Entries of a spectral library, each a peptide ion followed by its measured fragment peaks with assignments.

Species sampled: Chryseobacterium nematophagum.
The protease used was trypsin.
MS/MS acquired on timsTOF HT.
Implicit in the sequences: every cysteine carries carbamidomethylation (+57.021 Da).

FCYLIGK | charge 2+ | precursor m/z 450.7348
205.136 / 16
218.061 / 20
249.157 / 19
287.135 / 26
310.102 / 16
317.202 / 29
317.215 / 11
317.220 / 22 "y3"
318.217 / 12
323.907 / 7
340.162 / 16
353.121 / 14
380.156 / 27
382.214 / 14
392.162 / 29
405.421 / 8
409.194 / 27
416.163 / 21
431.317 / 18
436.230 / 27
437.183 / 92 "internal CYL"
437.193 / 21
479.031 / 9
512.208 / 9
513.290 / 13
520.288 / 12
522.273 / 21
530.917 / 9
546.351 / 13
584.255 / 16 "b4"
593.357 / 16
593.368 / 96 "y5"
594.362 / 22
614.338 / 13
626.311 / 8
628.678 / 7
652.406 / 31
660.965 / 9
663.378 / 13
676.355 / 13
702.407 / 8
719.381 / 9
725.336 / 9
735.323 / 29
735.371 / 13
736.363 / 13 "b6-H2O"
753.398 / 100 "y6"
753.424 / 14
755.430 / 10
786.408 / 12
Confidence: probable, 85%

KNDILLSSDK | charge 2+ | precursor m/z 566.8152
329.186 / 10
329.193 / 18
331.092 / 5
343.163 / 8 "internal NDI"
349.170 / 5 "y3"
418.194 / 5 "y4-H2O"
436.205 / 19 "y4"
443.264 / 8
454.229 / 5 "b4-NH3"
456.245 / 5 "internal NDIL"
458.202 / 4
520.300 / 9
549.290 / 25 "y5"
549.307 / 7
552.768 / 4
569.812 / 4
573.224 / 5
584.339 / 15 "b5"
620.302 / 4
622.272 / 4
635.295 / 4
642.323 / 5
651.313 / 4
659.343 / 4
662.371 / 21 "y6"
664.306 / 4
673.400 / 8
686.318 / 4
719.836 / 5
721.325 / 3
756.345 / 6
758.401 / 4
774.368 / 9
775.376 / 10
775.458 / 15 "y7"
788.420 / 5
788.429 / 8
804.294 / 38
814.443 / 3
840.406 / 4
846.889 / 4
886.426 / 8
890.485 / 23 "y8"
903.457 / 15
913.421 / 4
916.437 / 5
917.374 / 9
941.516 / 5
943.425 / 4
960.411 / 8
986.513 / 8 "b9"
988.421 / 16
1004.531 / 37 "y9"
1006.431 / 5
1015.491 / 7
1074.540 / 5
1106.536 / 6
1115.597 / 41
1116.504 / 17
1117.544 / 4
1133.627 / 100
1134.565 / 13
1136.529 / 11
1136.645 / 29
Confidence: confident, 99%